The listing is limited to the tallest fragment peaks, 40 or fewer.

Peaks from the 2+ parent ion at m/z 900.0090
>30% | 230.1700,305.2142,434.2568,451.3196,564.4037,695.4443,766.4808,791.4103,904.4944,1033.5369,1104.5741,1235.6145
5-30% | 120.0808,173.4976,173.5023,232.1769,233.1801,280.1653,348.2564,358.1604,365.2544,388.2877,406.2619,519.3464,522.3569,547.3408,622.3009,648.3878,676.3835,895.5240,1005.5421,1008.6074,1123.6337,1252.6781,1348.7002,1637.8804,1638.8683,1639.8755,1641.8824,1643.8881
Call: (tmtpro)-ELEDLEAMIK(tmtpro) (99%)
Molecular formula: C67[13C]14H137N13[15N]4O25S; Calculated mass: 1798.0043 Da; Matched intensity: 77%; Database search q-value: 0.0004; Protein match: Pre-mRNA processing factor 40 homolog A (Prpf40a, A0A8I5ZVY5); Location: 291-300; Protein's organism: Rattus norvegicus; Neutral mass: 1798.003 Da; Residues the ladder does not order: none
Ion assignments: 451.32 y1, 791.41 b4, 434.26 b1, 1104.57 b7, 1033.54 b6, 305.21 cleaved tag, 564.40 y2, 1235.61 b8, 904.49 b5, 766.48 y4, 695.44 y3, 676.38 b3, 547.34 b2, 1008.61 y6, 895.52 y5, 406.26 a1, 1348.70 b9, 1005.54 a6, 519.35 a2, 358.16 int(LED), 1123.63 y7, 1252.68 y8, 648.39 a3

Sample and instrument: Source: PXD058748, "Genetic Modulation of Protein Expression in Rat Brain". Organism(s): Rattus norvegicus. Sample conditions: material: whole brain. The protease here was trypsin. Instrument: Orbitrap Fusion (fragmentation by HCD).